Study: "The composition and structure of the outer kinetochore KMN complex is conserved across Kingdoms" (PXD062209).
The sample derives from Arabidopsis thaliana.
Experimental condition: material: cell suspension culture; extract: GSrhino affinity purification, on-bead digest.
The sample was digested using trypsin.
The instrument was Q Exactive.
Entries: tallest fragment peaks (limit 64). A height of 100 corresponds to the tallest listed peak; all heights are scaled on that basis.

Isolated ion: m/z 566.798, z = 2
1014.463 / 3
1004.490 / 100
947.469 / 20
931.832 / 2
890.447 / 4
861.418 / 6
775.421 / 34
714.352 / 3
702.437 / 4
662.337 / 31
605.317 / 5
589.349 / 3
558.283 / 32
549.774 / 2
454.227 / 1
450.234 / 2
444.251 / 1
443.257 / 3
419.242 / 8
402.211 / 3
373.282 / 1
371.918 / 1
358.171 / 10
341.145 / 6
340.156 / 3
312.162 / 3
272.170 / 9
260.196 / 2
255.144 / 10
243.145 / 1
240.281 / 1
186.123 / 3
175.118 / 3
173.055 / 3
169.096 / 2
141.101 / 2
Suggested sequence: KGGDLGWFPR
Confidence: almost certain
Modifications: none | Calculated monoisotopic mass: 1131.5825 Da | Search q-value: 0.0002 | Taxon: Arabidopsis thaliana | Order not shown by the fragments: none
Peak identities:
169.096  b2-NH3
173.055  int(GD)
175.118  y1
186.123  b2
243.145  b3
255.144  y2-NH3
272.170  y2
340.156  b4-H2O
341.145  b4-NH3
358.171  b4
402.211  y3-NH3
419.242  y3
454.227  b5-NH3
558.283  p-NH3++
605.317  y4
662.337  y5
714.352  b7
775.421  y6
861.418  b8
890.447  y7
947.469  y8
1004.490  y9